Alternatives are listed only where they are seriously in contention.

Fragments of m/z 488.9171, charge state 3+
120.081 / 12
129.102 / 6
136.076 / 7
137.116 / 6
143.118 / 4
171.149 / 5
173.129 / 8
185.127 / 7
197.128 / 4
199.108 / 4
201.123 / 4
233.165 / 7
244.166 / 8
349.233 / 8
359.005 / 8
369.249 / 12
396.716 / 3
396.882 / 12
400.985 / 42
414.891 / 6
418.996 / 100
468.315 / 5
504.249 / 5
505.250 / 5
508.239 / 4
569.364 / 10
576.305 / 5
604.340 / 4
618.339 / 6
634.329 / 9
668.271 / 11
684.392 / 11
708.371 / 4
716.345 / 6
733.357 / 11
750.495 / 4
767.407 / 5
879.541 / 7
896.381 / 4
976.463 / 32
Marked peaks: 185.13 [y1+ +R(+10.01)], 369.25 [y3+ +LA], 468.32 [y4+ +V], 569.36 [y5+ +T], 684.39 [y6+ +D], 508.24 [b4+], 668.27 [b5+ +C(+57.02)], 896.38 [b7+ +LD]
Proposed peptide: ER(+10.01)PDC(+57.02)LDTVLAR(+10.01)
Estimated confidence: 0.99
Modified residues: a heavy SILAC label on R2, carbamidomethylation on C5 and a heavy SILAC label on R12; Chemical formula: C47[13C]12H101N11[15N]8O21S; Theoretical neutral mass: 1463.7306 Da; Intensity explained: 15%; Backbone bonds with an ion: 7 of 11; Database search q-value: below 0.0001; Source protein: Vacuolar protein sorting-associated protein 18 homolog (VPS18, Q9P253); Species: Homo sapiens; Measured neutral mass: 1463.729 Da; Stretches of unproven order: E1-D4, L10-A11

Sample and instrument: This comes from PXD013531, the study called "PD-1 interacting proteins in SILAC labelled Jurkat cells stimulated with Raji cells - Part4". Source species: Homo sapiens. Experimental condition: strain: Jurkat T cells with heavy-labelled Raji B cells; material: PD-1-OST affinity-purified complexes from cell lysate; extract: Strep-Tactin affinity purification. Digestion enzyme: trypsin. The spectra were recorded on Orbitrap Fusion Lumos. Fragments with a clear isotope pattern were recalculated as singly charged ions.